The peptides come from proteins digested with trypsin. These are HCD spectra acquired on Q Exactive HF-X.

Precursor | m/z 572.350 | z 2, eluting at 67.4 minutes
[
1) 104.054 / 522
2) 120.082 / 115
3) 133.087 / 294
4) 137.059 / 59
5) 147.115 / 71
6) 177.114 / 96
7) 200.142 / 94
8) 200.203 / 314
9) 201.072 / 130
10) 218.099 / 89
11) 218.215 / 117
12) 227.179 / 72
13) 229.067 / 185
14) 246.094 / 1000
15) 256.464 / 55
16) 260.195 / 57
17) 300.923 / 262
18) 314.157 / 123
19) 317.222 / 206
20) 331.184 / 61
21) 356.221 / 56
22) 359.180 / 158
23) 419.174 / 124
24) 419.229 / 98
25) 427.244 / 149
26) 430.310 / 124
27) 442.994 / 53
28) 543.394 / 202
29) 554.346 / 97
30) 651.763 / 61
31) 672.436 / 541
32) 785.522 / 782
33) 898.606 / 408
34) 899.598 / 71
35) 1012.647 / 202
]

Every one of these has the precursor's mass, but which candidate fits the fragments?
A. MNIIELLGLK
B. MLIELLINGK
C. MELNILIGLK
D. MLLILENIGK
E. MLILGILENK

A; MNIIELLGLK. A count of matched b and y ions gives 10 for A, 2 for B, 6 for C, 3 for D and 2 for E.

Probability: 99%
Ions assigned:
  104.054 M immonium
  147.115 y1
  218.099 a2
  227.179 int II
  229.067 b2-NH3
  246.094 b2
  317.222 y3
  331.184 a3
  356.221 int IIE
  359.180 b3
  430.310 y4
  543.394 y5
  672.436 y6
  785.522 y7
  898.606 y8
  1012.647 y9